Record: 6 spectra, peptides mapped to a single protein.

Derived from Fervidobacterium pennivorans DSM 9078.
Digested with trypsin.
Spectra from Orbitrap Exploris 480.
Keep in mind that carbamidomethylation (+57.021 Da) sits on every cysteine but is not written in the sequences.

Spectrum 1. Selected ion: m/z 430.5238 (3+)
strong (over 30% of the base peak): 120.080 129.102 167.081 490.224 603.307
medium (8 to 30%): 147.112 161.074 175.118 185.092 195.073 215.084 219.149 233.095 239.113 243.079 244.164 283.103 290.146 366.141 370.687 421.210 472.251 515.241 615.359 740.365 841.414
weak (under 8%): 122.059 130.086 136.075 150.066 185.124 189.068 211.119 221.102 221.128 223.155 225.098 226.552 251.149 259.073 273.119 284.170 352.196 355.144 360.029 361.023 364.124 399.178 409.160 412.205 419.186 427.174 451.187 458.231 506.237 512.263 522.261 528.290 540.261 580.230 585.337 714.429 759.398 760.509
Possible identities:
* EMGMTHIAEDR (99%)
Ion assignments: 603.307 [y5] | 490.224 [y4] | 175.118 [y1] | 370.687 [y6++] | 515.241 [y9++] | 421.210 [y7++] | 740.365 [y6] | 290.146 [y2] | 233.095 [a2] | 841.414 [y7] | 243.079 [b2-H2O] | 427.174 [GMTH internal] | 419.186 [y3] | 352.196 [THI internal] | 412.205 [y7-H2O++] | 506.237 [y9-H2O++] | 273.119 [y2-NH3]

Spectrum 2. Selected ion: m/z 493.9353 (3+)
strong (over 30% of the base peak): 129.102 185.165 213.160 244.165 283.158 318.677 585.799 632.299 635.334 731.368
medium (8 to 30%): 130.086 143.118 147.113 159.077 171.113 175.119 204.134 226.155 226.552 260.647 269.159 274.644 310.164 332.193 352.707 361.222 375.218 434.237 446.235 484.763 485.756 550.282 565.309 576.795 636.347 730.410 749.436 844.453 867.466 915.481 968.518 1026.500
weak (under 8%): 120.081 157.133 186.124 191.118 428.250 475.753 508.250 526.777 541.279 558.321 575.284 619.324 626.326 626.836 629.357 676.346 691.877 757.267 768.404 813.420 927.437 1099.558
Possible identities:
* KGEIHAIVGENGAGK (99%)
Ion assignments: 129.102 [y1-H2O] | 283.158 [b5++] | 632.299 [y7] | 731.368 [y8] | 318.677 [b6++] | 274.644 [b5-NH3++] | 636.347 [b6] | 310.164 [b6-NH3++] | 844.453 [y9] | 204.134 [y2] | 147.113 [y1] | 565.309 [b5] | 915.481 [y10] | 446.235 [y5] | 332.193 [y4] | 130.086 [y1-NH3] | 375.218 [b7++] | 749.436 [b7] | 428.250 [b4] | 676.346 [y14++] | 186.124 [b2] | 619.324 [b6-NH3] | 575.284 [y6] | 526.777 [y11++]
Another precursor seems to contribute: VIVAMTHTAKGEPK (3+), giving 213.160 [b2] | 244.165 [y2] | 558.321 [y5] | 629.357 [y6] | 730.410 [y7] | 867.466 [y8] | 968.518 [y9] | 1099.558 [y10]

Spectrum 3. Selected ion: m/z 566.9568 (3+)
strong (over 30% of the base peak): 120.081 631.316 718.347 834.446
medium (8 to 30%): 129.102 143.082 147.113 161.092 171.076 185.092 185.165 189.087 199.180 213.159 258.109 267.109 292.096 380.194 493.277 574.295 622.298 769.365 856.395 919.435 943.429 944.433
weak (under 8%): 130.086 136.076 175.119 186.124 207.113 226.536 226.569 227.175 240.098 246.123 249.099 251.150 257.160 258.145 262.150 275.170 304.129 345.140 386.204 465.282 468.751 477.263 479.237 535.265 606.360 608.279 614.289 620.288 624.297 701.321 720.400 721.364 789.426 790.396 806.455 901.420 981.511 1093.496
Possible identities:
* IIEHLGGNFSGGNQQK (99%)
Ion assignments: 120.081 [Imm-F] | 631.316 [y6] | 834.446 [b8] | 718.347 [y7] | 199.180 [a2] | 129.102 [y1-H2O] | 493.277 [b4] | 147.113 [y1] | 574.295 [y5] | 267.109 [EH internal] | 380.194 [IEH internal] | 258.145 [y2-NH3] | 606.360 [b5] | 275.170 [y2] | 227.175 [b2] | 386.204 [y3-NH3] | 614.289 [y6-NH3] | 249.099 [EH-H2O internal] | 720.400 [b7] | 701.321 [y7-NH3] | 806.455 [a8] | 981.511 [b9] | 465.282 [a4] | 257.160 [y2-H2O] | 130.086 [y1-NH3] | 251.150 [HL internal] | 1093.496 [y11]
Another precursor seems to contribute: STSSFSCLSR (2+), giving 175.119 [y1] | 189.087 [b2] | 262.150 [y2] | 535.265 [y4] | 622.298 [y5] | 769.365 [y6] | 856.395 [y7] | 943.429 [y8]

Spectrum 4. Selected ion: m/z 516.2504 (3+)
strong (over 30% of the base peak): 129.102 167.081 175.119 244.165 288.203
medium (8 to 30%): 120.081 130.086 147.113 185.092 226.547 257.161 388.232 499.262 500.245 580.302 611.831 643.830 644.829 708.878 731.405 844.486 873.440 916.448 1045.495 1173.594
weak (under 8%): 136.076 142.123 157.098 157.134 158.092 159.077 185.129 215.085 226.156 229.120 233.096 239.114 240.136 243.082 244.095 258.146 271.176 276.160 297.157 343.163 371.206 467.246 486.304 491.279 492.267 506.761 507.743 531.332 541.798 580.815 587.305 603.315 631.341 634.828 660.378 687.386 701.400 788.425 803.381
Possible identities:
* EMGM(+15.99)THIAEDRLK (99%)
Ion assignments: 129.102 [y1-H2O] | 731.405 [y6] | 147.113 [y1] | 643.830 [y11++] | 611.831 [y11-CH4SO++] | 844.486 [y7] | 130.086 [y1-NH3] | 257.161 [y4-H2O++] | 233.096 [a2] | 541.798 [y9++] | 660.378 [y5] | 243.082 [b2-H2O] | 491.279 [y8++] | 531.332 [y4] | 634.828 [y11-H2O++]

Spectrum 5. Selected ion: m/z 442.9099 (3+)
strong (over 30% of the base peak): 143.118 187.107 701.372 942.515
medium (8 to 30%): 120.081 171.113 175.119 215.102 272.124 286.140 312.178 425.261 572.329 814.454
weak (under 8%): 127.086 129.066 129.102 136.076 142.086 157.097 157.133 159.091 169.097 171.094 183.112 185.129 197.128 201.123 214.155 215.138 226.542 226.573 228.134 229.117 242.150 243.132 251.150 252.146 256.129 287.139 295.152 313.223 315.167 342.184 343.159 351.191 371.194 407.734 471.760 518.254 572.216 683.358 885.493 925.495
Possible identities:
* GLDVGAIEFIHR (99%)
Ion assignments: 143.118 [a2] | 187.107 [DV-CO internal] | 701.372 [y5] | 942.515 [y8] | 572.329 [y4] | 171.113 [b2] | 814.454 [y6] | 272.124 [DVG internal] | 175.119 [y1] | 286.140 [b3] | 215.102 [DV internal] | 312.178 [y2] | 120.081 [Imm-F] | 425.261 [y3] | 343.159 [DVGA internal] | 885.493 [y7] | 157.133 [AI-CO internal] | 471.760 [y8++] | 228.134 [VGA internal] | 295.152 [y2-NH3] | 242.150 [GAI internal] | 407.734 [y6++] | 157.097 [VG internal] | 683.358 [y5-H2O] | 243.132 [IE internal] | 129.102 [VG-CO internal] | 342.184 [y5-H2O++] | 229.117 [LD internal] | 215.138 [IE-CO internal] | 129.066 [GA internal] | 185.129 [AI internal] | 925.495 [y8-NH3] | 351.191 [y5++] | 371.194 [GAIE internal] | 201.123 [LD-CO internal] | 251.150 [IH internal]

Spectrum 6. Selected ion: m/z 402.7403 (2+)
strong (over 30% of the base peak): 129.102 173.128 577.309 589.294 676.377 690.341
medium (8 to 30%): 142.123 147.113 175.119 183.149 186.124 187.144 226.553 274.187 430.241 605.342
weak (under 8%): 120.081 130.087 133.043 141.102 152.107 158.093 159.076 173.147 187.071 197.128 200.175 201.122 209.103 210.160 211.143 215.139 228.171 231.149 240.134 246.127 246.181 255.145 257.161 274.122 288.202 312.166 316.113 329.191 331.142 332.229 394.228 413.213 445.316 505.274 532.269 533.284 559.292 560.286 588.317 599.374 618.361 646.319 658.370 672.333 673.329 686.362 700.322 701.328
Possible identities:
* KVFTGPR (99%)
Ion assignments: 577.309 [y5] | 676.377 [y6] | 175.119 [y1] | 430.241 [y4] | 329.191 [y3] | 312.166 [y3-NH3] | 211.143 [b2-NH3] | 394.228 [parent-NH3++] | 120.081 [Imm-F] | 158.093 [y1-NH3] | 255.145 [y2-NH3] | 228.171 [b2] | 560.286 [y5-NH3] | 200.175 [a2] | 559.292 [y5-H2O] | 210.160 [b2-H2O] | 658.370 [y6-H2O] | 413.213 [y4-NH3]

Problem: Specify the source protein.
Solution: ATPase component of uncharacterized ABC-type transporter (Ferpe_0005, H9U9H5).

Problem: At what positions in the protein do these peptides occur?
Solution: KGEIHAIVGENGAGK (48-62), KVFTGPR (87-93), EMGMTHIAEDR (350-360), EMGMTHIAEDRLK (350-362), IIEHLGGNFSGGNQQK (413-428), GLDVGAIEFIHR (450-461).

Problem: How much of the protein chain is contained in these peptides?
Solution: They account for 63 of the protein's 529 residues (12%).